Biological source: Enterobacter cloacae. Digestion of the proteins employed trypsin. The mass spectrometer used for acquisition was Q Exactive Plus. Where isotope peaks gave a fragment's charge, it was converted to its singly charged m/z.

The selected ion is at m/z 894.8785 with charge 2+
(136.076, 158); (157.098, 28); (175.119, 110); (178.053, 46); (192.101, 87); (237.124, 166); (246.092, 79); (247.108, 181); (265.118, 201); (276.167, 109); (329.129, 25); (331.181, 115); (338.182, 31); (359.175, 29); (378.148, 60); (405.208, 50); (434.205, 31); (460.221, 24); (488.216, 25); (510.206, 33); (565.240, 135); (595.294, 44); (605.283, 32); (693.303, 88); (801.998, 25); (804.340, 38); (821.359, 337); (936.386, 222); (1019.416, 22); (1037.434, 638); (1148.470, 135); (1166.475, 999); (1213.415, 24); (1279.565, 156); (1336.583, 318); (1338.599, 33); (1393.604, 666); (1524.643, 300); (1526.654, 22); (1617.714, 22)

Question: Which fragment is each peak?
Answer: 136.076 [imm(Y)], 175.119 [y1+], 237.124 [a2+], 246.092 [int MGG], 247.108 [b2-H2O+], 265.118 [b2+], 276.167 [y2+], 359.175 [int MGGI], 378.148 [b3-H2O+], 405.208 [y3+], 510.206 [b5+], 565.240 [y4+], 605.283 [b6-H2O+], 693.303 [y5+], 821.359 [y6+], 936.386 [y7+], 1019.416 [y8-H2O+], 1037.434 [y8+], 1148.470 [y9-H2O+], 1166.475 [y9+], 1279.565 [y10+], 1336.583 [y11+], 1393.604 [y12+], 1524.643 [y13+]

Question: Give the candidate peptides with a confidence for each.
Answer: YTMGGIETDQQC[Carbamidomethyl]ETR
Confidence: 0.99
Other contenders: none

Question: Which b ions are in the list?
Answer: b2 and b5.